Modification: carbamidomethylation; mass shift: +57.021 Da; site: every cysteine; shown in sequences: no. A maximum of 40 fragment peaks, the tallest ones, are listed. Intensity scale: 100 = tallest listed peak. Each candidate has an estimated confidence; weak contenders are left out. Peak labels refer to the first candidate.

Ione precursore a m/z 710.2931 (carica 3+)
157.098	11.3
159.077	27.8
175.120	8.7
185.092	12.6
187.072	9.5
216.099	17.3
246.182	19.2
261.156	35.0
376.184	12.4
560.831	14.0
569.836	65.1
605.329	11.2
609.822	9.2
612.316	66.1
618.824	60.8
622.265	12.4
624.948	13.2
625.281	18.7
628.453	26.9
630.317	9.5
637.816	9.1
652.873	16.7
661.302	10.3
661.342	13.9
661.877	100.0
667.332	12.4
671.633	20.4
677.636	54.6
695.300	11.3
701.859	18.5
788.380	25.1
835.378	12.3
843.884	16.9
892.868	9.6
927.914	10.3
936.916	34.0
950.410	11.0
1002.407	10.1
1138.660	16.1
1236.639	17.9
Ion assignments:
159.077 b2
216.099 b3
261.156 y2
376.184 y3
605.329 y5
622.265 y11-H3PO4++
677.636 precursor-H3PO4+++
788.380 b8
835.378 y7
843.884 y15-H3PO4++
892.868 y15++
936.916 y17-H3PO4++
950.410 y8
Top candidate: SAGESKLDSHS[+79.9663]DDDTKDNK 0.50 or SAGESKLDS[+79.9663]HSDDDTKDNK 0.50
Too few site-determining ions to place the modification firmly.
Measured neutral mass: 2127.857 Da

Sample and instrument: The study's record names Saccharomyces cerevisiae and Homo sapiens. Conditions of this sample: extract: phosphopeptides (Fe(III)-IMAC enrichment). Recorded on Orbitrap Fusion Lumos.